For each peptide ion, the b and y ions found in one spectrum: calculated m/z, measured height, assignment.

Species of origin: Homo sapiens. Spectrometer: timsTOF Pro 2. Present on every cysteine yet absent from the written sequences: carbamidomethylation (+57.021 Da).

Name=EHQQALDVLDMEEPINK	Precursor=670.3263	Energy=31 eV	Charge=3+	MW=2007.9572
m/z | Abund | ion
:--- | :--- | :---
395.167 | 27 | b3
471.293 | 70 | y4
575.280 | 88 | b10^2
594.263 | 50 | b5
600.335 | 81 | y5
705.322 | 39 | b12^2
707.347 | 58 | b6
708.358 | 67 | y12^2
729.378 | 41 | y6
822.374 | 46 | b7
860.418 | 44 | y7
921.442 | 28 | b8
975.445 | 14 | y8
1088.529 | 61 | y9
1149.553 | 100 | b10

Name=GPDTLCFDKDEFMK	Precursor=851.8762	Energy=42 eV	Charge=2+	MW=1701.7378
m/z | Abund | ion
:--- | :--- | :---
270.108 | 49 | b3
371.156 | 5 | b4
425.222 | 44 | y3
484.240 | 67 | b5
554.264 | 62 | y4
644.271 | 49 | b6
669.291 | 53 | y5
797.386 | 65 | y6
906.366 | 48 | b8
912.413 | 66 | y7
1034.461 | 49 | b9
1059.482 | 39 | y8
1149.488 | 67 | b10
1219.512 | 100 | y9
1332.596 | 38 | y10

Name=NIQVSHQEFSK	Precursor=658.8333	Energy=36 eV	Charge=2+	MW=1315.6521
m/z | Abund | ion
:--- | :--- | :---
228.134 | 19 | b2
234.145 | 16 | y2
356.193 | 22 | b3
381.213 | 25 | y3
455.261 | 19 | b4
510.256 | 30 | y4
542.293 | 7 | b5
638.314 | 39 | y5
679.352 | 9 | b6
775.373 | 37 | y6
807.411 | 7 | b7
862.405 | 100 | y7
936.453 | 22 | b8
961.474 | 66 | y8
1083.522 | 8 | b9
1089.532 | 50 | y9
1170.554 | 7 | b10
1202.616 | 6 | y10

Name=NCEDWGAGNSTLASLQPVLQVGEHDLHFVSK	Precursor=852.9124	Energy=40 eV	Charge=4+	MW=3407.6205
m/z | Abund | ion
:--- | :--- | :---
275.081 | 55 | b2
519.150 | 100 | b4
556.280 | 32 | y9^2
584.791 | 55 | y10^2
617.341 | 49 | y5
754.896 | 63 | y13^2
762.251 | 55 | b6
804.431 | 40 | y14^2
833.288 | 50 | b7
852.957 | 55 | y15^2
890.310 | 40 | b8
916.986 | 38 | y16^2
973.528 | 41 | y17^2
982.510 | 51 | y8
1004.353 | 40 | b9
1017.044 | 37 | y18^2
1052.563 | 55 | y19^2
1109.105 | 62 | y20^2
1111.553 | 24 | y9
1159.629 | 33 | y21^2
1168.575 | 36 | y10
1192.432 | 16 | b11
1260.166 | 39 | y23^2
1267.643 | 9 | y11
1395.702 | 33 | y12